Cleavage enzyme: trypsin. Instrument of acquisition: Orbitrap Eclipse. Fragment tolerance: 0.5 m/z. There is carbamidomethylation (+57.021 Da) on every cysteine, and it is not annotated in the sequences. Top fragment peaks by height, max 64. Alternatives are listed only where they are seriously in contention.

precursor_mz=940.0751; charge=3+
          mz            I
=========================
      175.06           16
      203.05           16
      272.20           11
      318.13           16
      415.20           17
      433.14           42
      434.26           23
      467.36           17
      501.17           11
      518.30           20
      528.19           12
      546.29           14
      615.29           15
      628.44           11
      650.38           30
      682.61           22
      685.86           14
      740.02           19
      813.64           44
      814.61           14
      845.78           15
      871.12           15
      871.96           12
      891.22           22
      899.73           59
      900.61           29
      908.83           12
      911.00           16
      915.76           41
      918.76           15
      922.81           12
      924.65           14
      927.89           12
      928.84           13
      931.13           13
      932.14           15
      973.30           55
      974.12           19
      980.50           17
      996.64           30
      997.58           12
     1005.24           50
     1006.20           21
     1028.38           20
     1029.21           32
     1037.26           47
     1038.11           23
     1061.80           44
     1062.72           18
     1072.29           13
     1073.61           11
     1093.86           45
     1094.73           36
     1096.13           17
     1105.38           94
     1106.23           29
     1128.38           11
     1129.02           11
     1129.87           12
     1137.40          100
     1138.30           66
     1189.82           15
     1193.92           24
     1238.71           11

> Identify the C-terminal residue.
It is arginine (R).

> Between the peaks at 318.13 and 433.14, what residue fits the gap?
The separation is 115.01, consistent with aspartate (D) at residue mass 115.03.

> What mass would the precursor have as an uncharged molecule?
2817.203 Da, obtained as 3 × (m/z − 1.00728).

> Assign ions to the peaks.
- y21^2+, 1137.40
- y17^2+, 899.73
- y18^2+, 973.30
- y19^2+, 1037.26
- y20^2+, 1093.86
- y15^2+, 813.64
- b4, 433.14
- y6, 650.38
- y22^2+, 1193.92
- y4, 434.26
- y13^2+, 682.61
- a5, 518.30
- y14^2+, 740.02
- y10, 980.50
- b4-H2O, 415.20
- b2, 203.05
- y1 or a2, 175.06
- b3, 318.13
- y16^2+, 871.12
- b6-H2O, 615.29
- b5, 546.29
- b5-H2O, 528.19

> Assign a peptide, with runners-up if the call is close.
{"SDDDLSLQM[+15.9949]GDFDRLNGGTDSETGTR": "very strong, 99%"}

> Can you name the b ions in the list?
b2, b3, b4 and b5.

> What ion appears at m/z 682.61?
The peak at m/z 682.61 belongs to y13^2+, i.e. the last 13 residues (RLNGGTDSETGTR), charge 2+.

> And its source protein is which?
Uncharacterized protein (TGME49_295420, A0A125YIK6), residues 248 to 273.